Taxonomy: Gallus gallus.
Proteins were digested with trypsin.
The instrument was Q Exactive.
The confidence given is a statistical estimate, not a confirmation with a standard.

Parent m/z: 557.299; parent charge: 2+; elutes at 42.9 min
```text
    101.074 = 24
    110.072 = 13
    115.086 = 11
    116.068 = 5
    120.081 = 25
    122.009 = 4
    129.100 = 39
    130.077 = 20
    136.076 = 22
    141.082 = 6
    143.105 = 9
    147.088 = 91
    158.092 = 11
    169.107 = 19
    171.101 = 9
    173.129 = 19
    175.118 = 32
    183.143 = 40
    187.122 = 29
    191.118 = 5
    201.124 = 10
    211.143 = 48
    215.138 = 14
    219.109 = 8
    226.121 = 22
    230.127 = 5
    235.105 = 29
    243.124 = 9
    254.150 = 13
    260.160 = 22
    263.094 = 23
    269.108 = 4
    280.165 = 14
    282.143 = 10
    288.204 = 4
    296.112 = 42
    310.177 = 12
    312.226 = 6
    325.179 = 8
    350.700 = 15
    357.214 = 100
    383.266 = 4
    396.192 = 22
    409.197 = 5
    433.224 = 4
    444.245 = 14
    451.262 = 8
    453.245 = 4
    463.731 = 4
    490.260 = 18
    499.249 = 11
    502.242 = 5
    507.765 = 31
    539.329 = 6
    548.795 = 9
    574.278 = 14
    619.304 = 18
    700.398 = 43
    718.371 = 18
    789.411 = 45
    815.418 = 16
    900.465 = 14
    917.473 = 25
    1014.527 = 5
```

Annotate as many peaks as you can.
158.092 is y1-NH3 | 175.118 is y1 | 499.249 is y9-NH3^2+ | 507.765 is y9^2+ | 548.795 is precursor-NH3^2+ | 619.304 is y5 | 718.371 is y6 | 789.411 is y7 | 917.473 is y8 | 1014.527 is y9

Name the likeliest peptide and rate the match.
VPQAVSEVER [confident, 98%]

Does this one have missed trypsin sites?
The peptide contains none.

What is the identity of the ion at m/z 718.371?
m/z 718.371 represents y6, namely the last 6 residues (VSEVER), charge 1+.

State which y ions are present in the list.
y1, y5, y6, y7, y8 and y9.

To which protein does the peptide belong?
H/ACA ribonucleoprotein complex subunit DKC1 (DKC1, Q5ZJH9), residues 428 to 437.